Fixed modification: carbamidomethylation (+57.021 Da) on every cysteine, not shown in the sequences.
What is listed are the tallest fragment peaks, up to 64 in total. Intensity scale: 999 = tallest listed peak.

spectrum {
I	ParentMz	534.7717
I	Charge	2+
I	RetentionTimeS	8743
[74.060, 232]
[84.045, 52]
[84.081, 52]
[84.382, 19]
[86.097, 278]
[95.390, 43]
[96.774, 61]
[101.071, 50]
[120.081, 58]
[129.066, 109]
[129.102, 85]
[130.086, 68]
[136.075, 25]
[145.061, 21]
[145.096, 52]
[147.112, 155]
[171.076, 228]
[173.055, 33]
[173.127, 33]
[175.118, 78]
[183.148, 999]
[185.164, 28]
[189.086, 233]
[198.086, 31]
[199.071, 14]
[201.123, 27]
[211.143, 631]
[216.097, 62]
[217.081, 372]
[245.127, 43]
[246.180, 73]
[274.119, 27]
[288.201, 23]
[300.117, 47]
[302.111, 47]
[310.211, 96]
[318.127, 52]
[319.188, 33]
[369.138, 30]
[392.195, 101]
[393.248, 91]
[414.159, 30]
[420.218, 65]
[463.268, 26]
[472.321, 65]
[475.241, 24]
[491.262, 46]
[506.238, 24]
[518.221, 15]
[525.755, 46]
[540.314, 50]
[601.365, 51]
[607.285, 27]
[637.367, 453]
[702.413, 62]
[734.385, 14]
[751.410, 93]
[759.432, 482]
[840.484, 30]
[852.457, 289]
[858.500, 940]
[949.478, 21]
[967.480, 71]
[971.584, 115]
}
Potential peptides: {"TDTNPFFVK": "confident, 99%"}
PTMs: none
Elemental formula: C50H73N11O15
Calculated monoisotopic mass: 1067.5288 Da
Share of listed intensity explained: 36%
Cleavages seen: 8 of 8
Observed mass: 1067.529 Da
Peak labels: y1 (147.112) | y2 (246.180) | y3 (393.248) | y4 (540.314) | y5 (637.367) | y5++ (319.188) | y6 (751.410) | y7 (852.457) | y8 (967.480) | b2 (217.081) | b3 (318.127) | y1-H2O (129.102) | y1-NH3 (130.086) | y6-NH3 (734.385) | y8-H2O (949.478) | y8-H2O++ (475.241) | b2-H2O (199.071) | b3-H2O (300.117) | b4-H2O (414.159) | a1 (74.060) | a2 (189.086) | int. PFF (392.195) | int. PFFV (491.262) | int. NPFF (506.238) | imm K-NH3 (84.081) | imm F (120.081)

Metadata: The protease used was trypsin. The instrument was Q Exactive, and the fragmentation method was HCD.